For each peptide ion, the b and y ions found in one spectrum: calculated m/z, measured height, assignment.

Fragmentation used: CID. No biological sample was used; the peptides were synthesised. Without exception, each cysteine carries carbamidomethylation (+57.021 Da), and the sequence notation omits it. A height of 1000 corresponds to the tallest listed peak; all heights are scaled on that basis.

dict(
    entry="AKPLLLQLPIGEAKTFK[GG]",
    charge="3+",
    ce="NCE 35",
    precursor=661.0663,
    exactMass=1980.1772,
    mz=[200.139, 261.156, 354.706, 408.224, 410.276, 447.738, 487.823, 504.280, 509.272, 523.360, 544.366, 552.806, 572.876, 609.348, 636.444, 637.367, 672.916, 673.377, 708.404, 729.919, 736.964, 764.503, 786.461, 787.487, 837.446, 843.003, 861.022, 877.587, 891.530, 894.468, 1007.552, 1087.724, 1104.605],
    relInt=[30, 40, 10, 20, 20, 30, 30, 10, 20, 30, 40, 280, 30, 80, 60, 90, 10, 20, 60, 90, 20, 60, 30, 40, 60, 20, 80, 140, 1000, 150, 20, 20, 70],
    ann=["b2", "y1", "y5 2+", "y2", "b4", "y7 2+", "b9 2+", "y8 2+", "y3", "b5", "b10 2+", "y9 2+", "b11 2+", "y10 2+", "b6", "y4", "b13 2+", "y11 2+", "y5", "y12 2+", "b14 2+", "b7", "y13 2+", "b15 2+", "y6", "y14 2+", "b16 2+", "b8", "y15 2+", "y7", "y8", "b10", "y9"]
)

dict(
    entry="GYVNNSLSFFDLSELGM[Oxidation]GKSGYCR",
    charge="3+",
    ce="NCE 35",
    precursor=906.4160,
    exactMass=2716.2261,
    mz=[320.160, 335.150, 434.203, 516.224, 548.246, 572.766, 635.278, 637.287, 642.266, 680.803, 737.345, 748.362, 770.361, 794.858, 827.383, 835.394, 868.393, 941.927, 974.418, 982.463, 985.443, 1031.440, 1038.491, 1041.985, 1082.007, 1085.501, 1110.518, 1129.531, 1142.522, 1144.524, 1192.049, 1199.544, 1244.558, 1249.078, 1273.566],
    relInt=[40, 10, 20, 30, 40, 30, 60, 40, 20, 70, 60, 50, 10, 140, 180, 60, 290, 340, 20, 20, 1000, 20, 10, 660, 20, 580, 20, 10, 400, 20, 120, 920, 20, 160, 10],
    ann=["b3", "y2", "b4", "y9 2+", "b5", "y10 2+", "b6", "y11 2+", "y5", "y12 2+", "y13 2+", "b7", "y6", "y14 2+", "y7", "b8", "y15 2+", "y16 2+", "y8", "b9", "y17 2+", "y9", "b19 2+", "y18 2+", "b20 2+", "y19 2+", "b21 2+", "b10", "y20 2+", "y10", "b22 2+", "y21 2+", "b11", "y22 2+", "y11"]
)

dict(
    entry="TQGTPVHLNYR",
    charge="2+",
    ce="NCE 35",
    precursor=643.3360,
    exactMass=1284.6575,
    mz=[230.114, 287.135, 338.182, 351.688, 388.183, 449.748, 452.225, 500.272, 528.783, 556.280, 565.309, 584.304, 592.812, 702.368, 721.363, 801.437, 834.447, 898.489, 948.490, 999.537, 1056.558, 1111.553],
    relInt=[110, 30, 30, 40, 100, 150, 110, 50, 160, 10, 130, 80, 30, 230, 40, 40, 60, 1000, 20, 50, 340, 20],
    ann=["b2", "b3", "y2", "y5 2+", "b4", "y7 2+", "y3", "y8 2+", "y9 2+", "b10 2+", "y4", "b6", "y10 2+", "y5", "b7", "y6", "b8", "y7", "b9", "y8", "y9", "b10"]
)

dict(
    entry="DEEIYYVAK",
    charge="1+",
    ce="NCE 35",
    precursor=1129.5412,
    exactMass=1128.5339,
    mz=[317.218, 374.119, 480.282, 487.203, 643.345, 650.267, 756.429, 813.330, 885.472, 912.399, 983.436, 1014.514],
    relInt=[20, 290, 450, 320, 540, 580, 370, 1000, 390, 690, 330, 720],
    ann=["y3", "b3", "y4", "b4", "y5", "b5", "y6", "b6", "y7", "b7", "b8", "y8"]
)

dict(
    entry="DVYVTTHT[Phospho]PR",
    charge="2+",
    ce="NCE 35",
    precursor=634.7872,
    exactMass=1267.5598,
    mz=[215.103, 272.172, 346.150, 378.166, 396.674, 408.698, 446.208, 453.186, 477.234, 499.205, 527.740, 547.731, 577.274, 578.282, 590.245, 679.330, 691.292, 792.340, 816.389, 891.408, 997.403, 1054.472, 1094.455],
    relInt=[60, 1000, 20, 270, 30, 10, 80, 80, 90, 20, 490, 10, 510, 120, 140, 20, 180, 410, 40, 140, 600, 50, 30],
    ann=["b2", "y2", "y5 2+", "b3", "y6 2+", "b7 2+", "y7 2+", "y3", "b4", "b8 2+", "y8 2+", "b9 2+", "y9 2+", "b5", "y4", "b6", "y5", "y6", "b7", "y7", "b8", "y8", "b9"]
)

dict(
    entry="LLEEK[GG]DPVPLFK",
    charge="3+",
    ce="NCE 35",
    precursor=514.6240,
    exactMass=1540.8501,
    mz=[227.175, 252.663, 294.181, 350.723, 356.218, 364.203, 407.265, 408.237, 421.716, 470.243, 485.261, 504.318, 519.777, 529.306, 593.827, 603.386, 658.348, 698.380, 700.439, 714.890, 727.398, 815.466, 842.425, 1038.547],
    relInt=[200, 140, 30, 470, 50, 20, 20, 40, 440, 40, 60, 1000, 90, 40, 70, 40, 910, 30, 450, 110, 70, 50, 180, 40],
    ann=["b2", "y4 2+", "y2", "y6 2+", "b3", "b5 2+", "y3", "y7 2+", "b6 2+", "b7 2+", "b4", "y4", "b8 2+", "y8 2+", "y9 2+", "y5", "y10 2+", "b11 2+", "y6", "y11 2+", "b5", "y7", "b6", "b8"]
)

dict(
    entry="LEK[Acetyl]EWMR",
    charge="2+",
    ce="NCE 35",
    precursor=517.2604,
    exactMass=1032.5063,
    mz=[175.119, 243.134, 306.159, 396.197, 413.239, 460.718, 492.239, 542.282, 621.281, 728.361, 791.387, 859.402, 920.429],
    relInt=[80, 250, 140, 320, 260, 100, 250, 80, 420, 60, 1000, 100, 70],
    ann=["y1", "b2", "y2", "y5 2+", "b3", "y6 2+", "y3", "b4", "y4", "b5", "y5", "b6", "y6"]
)

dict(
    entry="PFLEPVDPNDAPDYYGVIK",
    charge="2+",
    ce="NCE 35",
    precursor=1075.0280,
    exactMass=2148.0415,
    mz=[358.213, 416.287, 487.255, 579.350, 584.308, 676.330, 683.376, 733.844, 742.413, 798.403, 831.904, 857.440, 895.456, 896.425, 952.967, 954.493, 1009.499, 1025.530, 1026.502, 1124.526, 1140.557, 1195.563, 1254.600, 1351.653, 1407.643, 1466.680, 1565.748, 1570.706, 1662.801, 1733.769, 1790.791, 1791.844, 1889.859, 1904.928],
    relInt=[30, 10, 210, 30, 20, 20, 60, 20, 100, 470, 240, 10, 20, 50, 40, 200, 40, 320, 60, 190, 30, 100, 20, 1000, 60, 170, 30, 30, 680, 20, 10, 40, 30, 10],
    ann=["b3", "y4", "b4", "y5", "b5", "y12 2+", "b6", "y13 2+", "y6", "b7", "y15 2+", "y7", "b8", "y16 2+", "y17 2+", "y8", "b9", "y9", "y18 2+", "b10", "y10", "b11", "y11", "y12", "b13", "y13", "y14", "b14", "y15", "b15", "b16", "y16", "b17", "y17"]
)

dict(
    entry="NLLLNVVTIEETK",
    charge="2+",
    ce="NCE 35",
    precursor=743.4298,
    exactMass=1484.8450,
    mz=[228.134, 248.160, 341.218, 377.203, 454.302, 506.246, 568.345, 619.330, 629.866, 667.414, 686.408, 720.377, 766.482, 819.446, 867.530, 918.514, 980.614, 1032.557, 1109.656, 1145.641, 1238.699, 1258.725, 1339.747],
    relInt=[70, 50, 510, 120, 200, 530, 80, 210, 90, 490, 20, 540, 170, 1000, 90, 270, 220, 960, 160, 990, 80, 550, 50],
    ann=["b2", "y2", "b3", "y3", "b4", "y4", "b5", "y5", "y11 2+", "b6", "y12 2+", "y6", "b7", "y7", "b8", "y8", "b9", "y9", "b10", "y10", "b11", "y11", "b12"]
)